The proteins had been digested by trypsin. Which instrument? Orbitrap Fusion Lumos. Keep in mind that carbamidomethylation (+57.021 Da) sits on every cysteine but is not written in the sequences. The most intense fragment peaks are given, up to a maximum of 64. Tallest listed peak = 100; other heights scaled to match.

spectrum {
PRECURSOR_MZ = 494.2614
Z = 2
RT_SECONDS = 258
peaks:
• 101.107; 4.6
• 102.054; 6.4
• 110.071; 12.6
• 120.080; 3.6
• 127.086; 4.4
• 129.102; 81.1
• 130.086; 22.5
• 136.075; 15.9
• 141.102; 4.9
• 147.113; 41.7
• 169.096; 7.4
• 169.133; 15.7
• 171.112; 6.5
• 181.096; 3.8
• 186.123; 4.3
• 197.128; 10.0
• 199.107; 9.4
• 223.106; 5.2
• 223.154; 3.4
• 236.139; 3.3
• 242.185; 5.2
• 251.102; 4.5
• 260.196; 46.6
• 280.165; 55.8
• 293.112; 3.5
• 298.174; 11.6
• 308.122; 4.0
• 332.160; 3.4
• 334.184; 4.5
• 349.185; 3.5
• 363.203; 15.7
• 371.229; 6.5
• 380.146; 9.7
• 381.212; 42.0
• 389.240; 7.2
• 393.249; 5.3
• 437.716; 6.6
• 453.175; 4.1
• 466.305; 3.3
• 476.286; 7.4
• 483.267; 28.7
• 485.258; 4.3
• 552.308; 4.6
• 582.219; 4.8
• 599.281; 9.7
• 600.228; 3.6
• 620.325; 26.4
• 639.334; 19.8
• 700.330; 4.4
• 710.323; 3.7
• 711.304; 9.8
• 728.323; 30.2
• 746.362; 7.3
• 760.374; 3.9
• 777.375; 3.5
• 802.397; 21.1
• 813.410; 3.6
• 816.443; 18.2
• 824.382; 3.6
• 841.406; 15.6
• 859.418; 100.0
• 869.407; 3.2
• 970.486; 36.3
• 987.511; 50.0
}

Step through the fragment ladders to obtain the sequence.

Precursor (2+) at m/z 494.2614: neutral mass 986.508 Da.

Take water plus a proton (19.018) as the start and read the y series from the C-terminus:
y1 147.113: +128.095 = K
y2 260.196: +113.083 = L/I
y3 389.240: +129.044 = E
y4 552.308: +163.068 = Y
y5 639.334: +87.026 = S
y6 802.397: +163.063 = Y
y7 859.418: +57.021 = G
Delta (MH+ - last y): 128.10 = K

Beginning at a proton (1.007), read the b ions from the N-terminus:
b2 186.123: +185.116 = a gap, perhaps G + K
b3 349.185: +163.062 = Y
b5 599.281: +250.096 = a gap, perhaps S + Y
b6 728.323: +129.042 = E
b7 841.406: +113.083 = L/I
The gap from the last b ion to the whole peptide (MH+, less water) is 128.10, which corresponds to K

The sequence assigned to this spectrum is KGYSYELK, and its computed mass is 986.507 Da. Caveat: nothing in these steps tells L from I.

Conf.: 0.99
Annotation: 101.107 is a1; 102.054 is imm. E; 129.102 is y1-H2O; 130.086 is y1-NH3; 136.075 is imm. Y; 147.113 is y1; 169.096 is b2-NH3; 186.123 is b2; 223.106 is int. YS-CO; 242.185 is y2-H2O; 251.102 is int. YS; 260.196 is y2; 293.112 is int. YE; 308.122 is int. GYS; 332.160 is b3-NH3; 349.185 is b3; 371.229 is y3-H2O; 380.146 is int. SYE; 389.240 is y3; 485.258 is parent-H2O^2; 552.308 is y4; 599.281 is b5; 639.334 is y5; 700.330 is a6; 711.304 is b6-NH3; 728.323 is b6; 802.397 is y6; 813.410 is a7; 824.382 is b7-NH3; 841.406 is b7; 859.418 is y7; 987.511 is parent